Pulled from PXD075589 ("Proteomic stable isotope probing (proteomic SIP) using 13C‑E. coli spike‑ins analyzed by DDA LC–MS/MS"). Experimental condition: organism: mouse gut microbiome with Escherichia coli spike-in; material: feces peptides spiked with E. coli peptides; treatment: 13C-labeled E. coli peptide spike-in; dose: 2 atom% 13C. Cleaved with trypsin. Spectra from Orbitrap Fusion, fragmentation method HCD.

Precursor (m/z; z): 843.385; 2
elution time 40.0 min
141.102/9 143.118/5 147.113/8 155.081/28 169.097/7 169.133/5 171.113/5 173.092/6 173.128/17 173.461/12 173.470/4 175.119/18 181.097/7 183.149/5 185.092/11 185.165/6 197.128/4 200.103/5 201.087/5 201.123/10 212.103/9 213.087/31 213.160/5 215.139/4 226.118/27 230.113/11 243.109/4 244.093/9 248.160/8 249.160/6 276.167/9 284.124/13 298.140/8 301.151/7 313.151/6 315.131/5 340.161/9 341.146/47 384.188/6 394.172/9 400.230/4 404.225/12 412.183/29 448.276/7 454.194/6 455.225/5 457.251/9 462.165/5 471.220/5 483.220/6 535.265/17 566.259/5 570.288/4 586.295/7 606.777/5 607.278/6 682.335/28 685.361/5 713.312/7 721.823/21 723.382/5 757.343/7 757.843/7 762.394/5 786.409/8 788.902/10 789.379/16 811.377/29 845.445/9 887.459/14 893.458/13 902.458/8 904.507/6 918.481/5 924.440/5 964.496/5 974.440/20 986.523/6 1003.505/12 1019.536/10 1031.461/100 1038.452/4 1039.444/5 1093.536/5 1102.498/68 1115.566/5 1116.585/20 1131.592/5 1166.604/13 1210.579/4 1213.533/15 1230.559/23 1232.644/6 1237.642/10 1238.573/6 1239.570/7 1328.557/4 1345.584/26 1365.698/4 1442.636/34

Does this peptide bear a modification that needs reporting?
No.

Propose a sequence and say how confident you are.
ATAPDQAGYEFMQTR
Match confidence: firm

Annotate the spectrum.
175.12,y1 +R
276.17,y2 +T
404.23,y3 +Q
535.27,y4 +M
682.34,y5 +F
811.38,y6 +E
974.44,y7 +Y
1031.46,y8 +G
1102.50,y9 +A
1230.56,y10 +Q
1345.58,y11 +D
1442.64,y12 +P
721.82,y12++
757.34,y13++ +A
173.09,b2 +AT
1213.53,y10-NH3
606.78,y10-H2O++
1328.56,y11-NH3
713.31,y12-NH3++
155.08,b2-H2O
226.12,b3-H2O
566.26,b6-H2O
141.10,int(AP-CO)
169.10,int(AP)
185.09,int(PD-CO)
200.10,int(QA)
212.10,int(QT-H2O)
213.09,int(PD)
230.11,int(QT)
244.09,int(DQ)
284.12,int(APD)
315.13,int(DQA)
341.15,int(PDQ)
412.18,int(APDQ)
607.28,y10-H2O++ 13C
757.84,y13++ 13C

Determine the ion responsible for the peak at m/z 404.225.
At m/z 404.225 the ion is y3, which denotes the last 3 residues (QTR), charge 1+.